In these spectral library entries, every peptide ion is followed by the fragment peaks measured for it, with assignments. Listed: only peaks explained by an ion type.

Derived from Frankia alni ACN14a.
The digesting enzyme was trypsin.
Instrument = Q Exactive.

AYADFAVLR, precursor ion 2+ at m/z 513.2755
72.081/28% = Imm-V; 86.097/64% = Imm-L/I; 112.088/3% = Imm-R-NH3;
120.081/11% = Imm-F; 136.076/79% = Imm-Y; 158.093/3% = y1-NH3;
171.113/4% = int. AV; 175.119/27% = y1; 207.113/100% = a2;
235.108/37% = b2; 271.177/4% = y2-NH3; 288.134/5% = b3-H2O;
288.205/6% = y2; 306.146/3% = b3; 334.140/7% = int. ADF;
350.136/4% = int. YAD; 387.270/5% = y3; 405.180/3% = int. ADFA;
458.307/12% = y4; 605.376/32% = y5; 720.403/27% = y6;
791.441/53% = y7
Estimated probability: 0.99

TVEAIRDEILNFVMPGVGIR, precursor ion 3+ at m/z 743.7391
173.129/47% = a2; 175.119/16% = y1; 201.124/26% = b2;
228.135/14% = int. LN; 234.124/7% = int. NF-CO; 254.150/5% = int. PGV;
262.120/5% = int. NF; 288.203/13% = y2; 299.688/18% = y6^2;
341.219/6% = int. ILN; 345.225/5% = y3; 501.314/11% = y5;
514.273/5% = b9^2; 581.343/7% = y6-NH3; 598.368/100% = y6;
627.838/5% = b11^2; 701.373/15% = b12^2; 712.385/5% = y7-NH3;
729.409/78% = y7; 828.478/48% = y8; 914.459/28% = b8;
975.546/16% = y9; 1006.540/6% = y18-NH3^2; 1015.051/18% = y18^2;
1027.544/37% = b9; 1089.589/17% = y10; 1112.636/5% = a10;
1140.629/21% = b10; 1185.639/7% = y11-NH3; 1254.671/27% = b11;
1373.748/5% = a12; 1401.741/8% = b12
Estimated probability: 0.99

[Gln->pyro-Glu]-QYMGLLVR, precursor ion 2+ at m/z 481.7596
72.081/11% = Imm-V; 84.045/1% = a1; 86.097/38% = Imm-L/I;
104.053/100% = Imm-M; 112.087/1% = Imm-R-NH3; 136.076/13% = Imm-Y;
143.118/4% = int. GL-CO; 158.092/4% = y1-NH3; 161.074/1% = int. MG-CO;
171.113/3% = int. GL; 175.119/50% = y1; 185.165/4% = int. LV-CO;
189.070/6% = int. MG; 213.160/3% = int. LV; 247.108/22% = a2;
257.159/7% = y2-NH3; 274.187/26% = y2; 275.102/4% = b2;
284.196/4% = int. GLL; 302.155/3% = int. MGL; 370.244/5% = y3-NH3;
378.148/3% = a3; 387.271/67% = y3; 406.143/40% = b3;
463.164/26% = b4; 500.356/15% = y4; 557.377/89% = y5;
688.418/16% = y6
Estimated probability: 0.99